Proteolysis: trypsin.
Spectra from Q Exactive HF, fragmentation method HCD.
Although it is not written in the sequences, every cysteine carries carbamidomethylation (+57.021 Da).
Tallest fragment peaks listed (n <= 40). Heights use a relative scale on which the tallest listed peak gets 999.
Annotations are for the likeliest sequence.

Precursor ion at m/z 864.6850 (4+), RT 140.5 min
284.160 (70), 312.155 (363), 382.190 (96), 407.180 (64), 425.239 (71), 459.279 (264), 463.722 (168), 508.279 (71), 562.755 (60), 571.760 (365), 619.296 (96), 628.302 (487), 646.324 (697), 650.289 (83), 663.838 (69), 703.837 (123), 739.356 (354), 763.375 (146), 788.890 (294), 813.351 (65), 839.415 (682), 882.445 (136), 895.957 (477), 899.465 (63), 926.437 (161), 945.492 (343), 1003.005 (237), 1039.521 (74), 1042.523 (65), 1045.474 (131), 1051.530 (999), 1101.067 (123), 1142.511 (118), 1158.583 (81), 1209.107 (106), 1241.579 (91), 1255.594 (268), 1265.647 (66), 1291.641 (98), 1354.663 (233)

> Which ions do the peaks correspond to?
459.279  y3 +QRR
899.465  y7
1291.641  y10 +TQY
646.324  y10 2+
703.837  y11 2+ +D
739.356  y12 2+ +A
788.890  y13 2+ +V
839.415  y14 2+ +T
895.957  y15 2+ +L
945.492  y16 2+ +V
1003.005  y17 2+ +D
1051.530  y18 2+ +P
1101.067  y19 2+ +V
1158.583  y20 2+ +D
1209.107  y21 2+ +T
1265.647  y22 2+ +L
763.375  b7
382.190  b7 2+
926.437  b8 +Y
463.722  b8 2+
1039.521  b9 +L
1255.594  b11 +TD
628.302  b11 2+
1354.663  b12 +V
882.445  y7-NH3
1042.523  y18-H2O 2+
619.296  b11-H2O 2+
312.155  internal DVP
425.239  internal PDVL
650.289  internal PTENAH

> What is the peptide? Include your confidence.
  LPTENAHYLTDVPDVLTVADTQYPVEDQRR - 98%

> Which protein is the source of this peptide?
Mitochondrial fission factor (mff-2, P91344, Caenorhabditis elegans), residues 62 to 91.

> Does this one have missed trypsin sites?
1 missed, following R29.

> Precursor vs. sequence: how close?
Using the theoretical m/z of 864.6824, one obtains an error of +3.0 ppm.